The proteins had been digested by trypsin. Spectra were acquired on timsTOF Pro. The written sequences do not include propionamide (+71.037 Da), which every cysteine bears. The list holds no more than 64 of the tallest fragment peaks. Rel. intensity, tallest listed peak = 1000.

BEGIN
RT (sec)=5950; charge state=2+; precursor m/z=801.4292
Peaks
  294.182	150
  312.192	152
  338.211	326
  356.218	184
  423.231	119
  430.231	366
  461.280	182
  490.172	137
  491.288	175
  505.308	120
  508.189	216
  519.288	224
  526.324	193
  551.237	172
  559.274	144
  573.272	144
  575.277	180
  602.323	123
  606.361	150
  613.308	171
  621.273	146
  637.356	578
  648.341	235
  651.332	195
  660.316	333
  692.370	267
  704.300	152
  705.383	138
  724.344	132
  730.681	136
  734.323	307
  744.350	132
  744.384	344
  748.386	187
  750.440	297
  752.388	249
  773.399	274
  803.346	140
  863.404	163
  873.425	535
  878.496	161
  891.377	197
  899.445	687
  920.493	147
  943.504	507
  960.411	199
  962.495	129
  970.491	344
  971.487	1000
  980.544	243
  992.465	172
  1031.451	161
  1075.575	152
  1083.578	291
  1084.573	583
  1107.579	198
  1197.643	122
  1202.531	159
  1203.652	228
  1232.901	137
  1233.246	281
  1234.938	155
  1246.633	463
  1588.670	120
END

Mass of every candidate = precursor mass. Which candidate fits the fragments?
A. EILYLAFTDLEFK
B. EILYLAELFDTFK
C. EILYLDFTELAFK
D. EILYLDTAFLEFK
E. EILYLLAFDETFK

The answer is EILYLAFTDLEFK, option A.

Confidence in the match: confident, 99%
Ions assigned: 294.182 = y2; 338.211 = b3-H2O; 356.218 = b3; 423.231 = y3; 461.280 = int. LYLA; 491.288 = a4; 519.288 = b4; 651.332 = y5; 752.388 = y6; 899.445 = y7; 970.491 = y8; 1083.578 = y9; 1246.633 = y10